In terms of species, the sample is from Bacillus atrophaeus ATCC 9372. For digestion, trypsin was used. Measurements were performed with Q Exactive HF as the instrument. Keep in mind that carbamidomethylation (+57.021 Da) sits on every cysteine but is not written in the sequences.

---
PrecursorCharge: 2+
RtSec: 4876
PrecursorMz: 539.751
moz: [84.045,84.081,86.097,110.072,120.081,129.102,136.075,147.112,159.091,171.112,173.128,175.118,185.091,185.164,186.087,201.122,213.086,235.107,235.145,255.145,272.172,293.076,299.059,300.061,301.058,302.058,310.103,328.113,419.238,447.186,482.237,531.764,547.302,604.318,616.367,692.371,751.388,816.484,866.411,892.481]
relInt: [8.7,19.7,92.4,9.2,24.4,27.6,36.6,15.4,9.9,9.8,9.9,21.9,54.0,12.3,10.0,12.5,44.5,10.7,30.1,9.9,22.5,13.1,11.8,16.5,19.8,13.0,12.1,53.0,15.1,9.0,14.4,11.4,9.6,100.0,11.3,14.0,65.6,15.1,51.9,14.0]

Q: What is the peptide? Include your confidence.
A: DPDFGQFPR
How sure: 0.99

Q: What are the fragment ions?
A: y5 = 604.318; y6 = 751.388; a2 = 185.091; b3 = 328.113; y7 = 866.411; b2 = 213.086; imm(F) = 120.081; y2 = 272.172; y1 = 175.118; y3 = 419.238; y8++ = 482.237; b3-H2O = 310.103; int. GQ = 186.087; y2-NH3 = 255.145; y4 = 547.302; imm(Q-NH3) = 84.045

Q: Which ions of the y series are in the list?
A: y1, y2, y3, y4, y5, y6, y7 and y8.

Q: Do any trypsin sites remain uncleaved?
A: There are none.

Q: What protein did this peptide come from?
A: 1,4-dihydroxy-2-naphthoyl-CoA synthase (menB, A0ABN3ZE98), residues 262 to 270.

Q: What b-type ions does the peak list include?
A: b2 and b3.